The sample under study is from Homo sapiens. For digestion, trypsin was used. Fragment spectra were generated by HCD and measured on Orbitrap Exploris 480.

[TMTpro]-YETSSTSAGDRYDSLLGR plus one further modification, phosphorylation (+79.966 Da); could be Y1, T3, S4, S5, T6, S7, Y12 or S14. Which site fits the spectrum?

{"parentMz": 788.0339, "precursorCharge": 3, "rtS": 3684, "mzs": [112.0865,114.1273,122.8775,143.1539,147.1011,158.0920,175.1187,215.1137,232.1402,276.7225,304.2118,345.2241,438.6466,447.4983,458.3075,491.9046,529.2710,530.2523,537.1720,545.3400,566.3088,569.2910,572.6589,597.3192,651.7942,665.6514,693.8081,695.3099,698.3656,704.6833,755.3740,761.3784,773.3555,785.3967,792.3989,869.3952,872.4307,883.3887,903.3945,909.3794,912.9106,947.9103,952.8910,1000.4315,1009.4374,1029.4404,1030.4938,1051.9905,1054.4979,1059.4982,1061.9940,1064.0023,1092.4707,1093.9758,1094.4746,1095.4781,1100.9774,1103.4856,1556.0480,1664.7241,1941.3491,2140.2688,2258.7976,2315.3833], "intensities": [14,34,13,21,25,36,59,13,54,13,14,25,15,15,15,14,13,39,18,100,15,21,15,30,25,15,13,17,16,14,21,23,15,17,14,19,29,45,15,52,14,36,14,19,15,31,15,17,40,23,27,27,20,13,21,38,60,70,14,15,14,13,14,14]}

Modified at Y12: [TMTpro]-YETSSTSAGDRY[Phospho]DSLLGR. Take y_5 at 545.3400 and b_13++ at 909.3794: this evidence fits Y12 and not S14. The fragment evidence, y_8++ at 530.2523, y_11++ at 651.7942 and y_8 at 1059.4982, agrees with Y12 but not with S7. Judged by y_8++ at 530.2523, y_11++ at 651.7942 and y_8 at 1059.4982, the fit is to Y12 and not to T6.

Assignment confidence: high
Annotated peaks: 112.0865 [imm R-NH3], 158.0920 [y_1-NH3], 175.1187 [y_1], 215.1137 [y_2-NH3], 232.1402 [y_2], 345.2241 [y_3], 458.3075 [y_4], 530.2523 [y_8++], 545.3400 [y_5], 597.3192 [b_2], 651.7942 [y_11++], 695.3099 [y_12++], 698.3656 [b_3], 755.3740 [precursor-H3PO4+++], 785.3967 [b_4], 872.4307 [b_5], 883.3887 [y_16++], 903.3945 [y_7], 909.3794 [b_13++], 947.9103 [y_17++], 952.8910 [b_14++], 1000.4315 [b_15-H2O++], 1009.4374 [b_15++], 1059.4982 [y_8], 1664.7241 [y_15]